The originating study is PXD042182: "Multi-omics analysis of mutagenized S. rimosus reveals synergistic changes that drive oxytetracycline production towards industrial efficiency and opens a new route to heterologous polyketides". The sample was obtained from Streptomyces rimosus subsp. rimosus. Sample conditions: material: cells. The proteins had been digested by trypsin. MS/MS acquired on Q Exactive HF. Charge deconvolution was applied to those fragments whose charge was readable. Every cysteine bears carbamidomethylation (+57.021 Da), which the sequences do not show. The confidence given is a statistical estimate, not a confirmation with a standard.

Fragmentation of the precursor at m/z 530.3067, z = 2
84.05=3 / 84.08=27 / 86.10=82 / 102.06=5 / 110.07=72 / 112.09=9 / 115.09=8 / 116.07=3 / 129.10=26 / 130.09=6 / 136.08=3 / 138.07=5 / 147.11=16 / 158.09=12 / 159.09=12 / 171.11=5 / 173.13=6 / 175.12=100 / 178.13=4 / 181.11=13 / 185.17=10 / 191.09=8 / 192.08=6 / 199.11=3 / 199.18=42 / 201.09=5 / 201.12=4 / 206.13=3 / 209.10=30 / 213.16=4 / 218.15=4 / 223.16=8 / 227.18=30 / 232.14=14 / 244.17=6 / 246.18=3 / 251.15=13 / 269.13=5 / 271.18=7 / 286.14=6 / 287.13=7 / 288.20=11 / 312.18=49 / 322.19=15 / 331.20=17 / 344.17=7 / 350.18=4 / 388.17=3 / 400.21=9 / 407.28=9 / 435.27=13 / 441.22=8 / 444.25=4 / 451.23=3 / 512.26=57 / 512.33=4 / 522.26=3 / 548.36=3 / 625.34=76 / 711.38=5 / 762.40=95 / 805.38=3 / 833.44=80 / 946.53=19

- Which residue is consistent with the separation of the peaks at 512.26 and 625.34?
  The separation is 113.08, consistent with leucine or isoleucine (L/I) at residue mass 113.08.

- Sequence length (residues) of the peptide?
  The peptide is 9 residues long.

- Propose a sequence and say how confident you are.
  1. LLAHLAEHR 99%

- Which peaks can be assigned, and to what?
  immonium E-H2O 84.05, immonium L/I 86.10, immonium E 102.06, immonium H 110.07, immonium R-NH3 112.09, y1-NH3 158.09, y1 175.12, internal AH-CO 181.11, a2 199.18, internal AE 201.09, internal AH 209.10, internal HL-CO 223.16, b2 227.18, internal HL 251.15, y2 312.18, internal LAH 322.19, a4 407.28, b4 435.27, y3 441.22, internal HLAE 451.23, y4 512.26, b5 548.36, y5 625.34, y6 762.40, y7 833.44, y8 946.53

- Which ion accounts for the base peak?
  The peak at m/z 175.12 is y1: the last residue (R), charge 1+.